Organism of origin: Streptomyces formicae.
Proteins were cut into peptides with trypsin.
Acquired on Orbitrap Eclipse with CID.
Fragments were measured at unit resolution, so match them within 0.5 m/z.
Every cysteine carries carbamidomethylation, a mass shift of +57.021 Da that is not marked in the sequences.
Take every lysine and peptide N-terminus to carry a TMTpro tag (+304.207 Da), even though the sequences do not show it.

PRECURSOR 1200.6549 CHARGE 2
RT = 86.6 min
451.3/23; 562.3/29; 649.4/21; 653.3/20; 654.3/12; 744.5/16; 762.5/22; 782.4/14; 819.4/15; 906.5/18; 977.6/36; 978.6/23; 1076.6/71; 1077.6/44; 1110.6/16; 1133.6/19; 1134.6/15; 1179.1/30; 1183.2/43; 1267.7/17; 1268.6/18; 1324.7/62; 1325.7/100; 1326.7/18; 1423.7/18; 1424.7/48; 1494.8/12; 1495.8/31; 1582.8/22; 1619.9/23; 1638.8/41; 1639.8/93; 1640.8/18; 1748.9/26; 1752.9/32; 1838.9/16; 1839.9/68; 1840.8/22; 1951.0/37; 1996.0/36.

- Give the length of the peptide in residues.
  The peptide has 21 residues.

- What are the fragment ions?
  451.3 y3 +YIR, 653.3 y5 +SD, 782.4 y6 +E, 1267.7 y11, 1324.7 y12 +G, 1423.7 y13 +V, 1494.8 y14 +A, 1638.8 y16 +GS, 1838.9 y18 +SL, 562.3 b3 +TGV, 649.4 b4 +S, 762.5 b5 +L, 819.4 b6 +G, 906.5 b7 +S, 977.6 b8 +A, 1076.6 b9 +V, 1133.6 b10 +G, 744.5 b5-18, 978.6 b8 M+1, 1077.6 b9 M+1, 1134.6 b10 M+1

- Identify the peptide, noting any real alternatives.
  TGVSLGSAVGGTTLLESDYIR
How sure: 99%

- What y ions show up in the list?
  y3, y5, y6, y11, y12, y13, y14, y16 and y18.

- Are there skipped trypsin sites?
  No.

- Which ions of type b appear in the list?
  b3, b4, b5, b6, b7, b8, b9 and b10.